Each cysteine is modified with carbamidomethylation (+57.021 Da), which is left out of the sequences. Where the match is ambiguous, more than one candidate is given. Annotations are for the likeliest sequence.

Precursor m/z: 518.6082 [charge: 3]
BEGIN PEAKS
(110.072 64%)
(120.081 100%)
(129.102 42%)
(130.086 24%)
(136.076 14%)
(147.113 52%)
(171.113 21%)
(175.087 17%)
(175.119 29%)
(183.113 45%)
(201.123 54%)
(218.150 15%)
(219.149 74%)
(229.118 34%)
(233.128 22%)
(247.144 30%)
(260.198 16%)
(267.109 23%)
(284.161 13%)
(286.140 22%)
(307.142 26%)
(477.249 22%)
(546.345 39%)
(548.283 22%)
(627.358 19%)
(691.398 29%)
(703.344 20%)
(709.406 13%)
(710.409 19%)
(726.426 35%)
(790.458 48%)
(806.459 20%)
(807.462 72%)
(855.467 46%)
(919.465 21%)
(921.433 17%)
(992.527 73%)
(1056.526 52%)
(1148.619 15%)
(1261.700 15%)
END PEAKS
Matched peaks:
* 110.072 = Imm-H
* 175.119 = y1
* 201.123 = a2
* 229.118 = b2
* 627.358 = y5-64
* 726.426 = y6-64
* 855.467 = y7-64
* 919.465 = y7
* 992.527 = y8-64
* 1056.526 = y8
* 1148.619 = y10-64
* 1261.700 = y11-64
Suggested sequence: LDIGVHEVQQM[Oxidation]LR
Match probability: 0.90
Formula: C66H112N20O21S
Intensity explained: 34%
Backbone bonds with an ion: 4 of 12
From protein: DNA-directed RNA polymerase subunit beta (LOC118270423, A0A9R0DVK6)

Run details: Species listed for the study: Spodoptera frugiperda and Trichoplusia ni. The protease here was trypsin. The peak lists were processed by MaxQuant, which moves fragments of known charge to their 1+ m/z.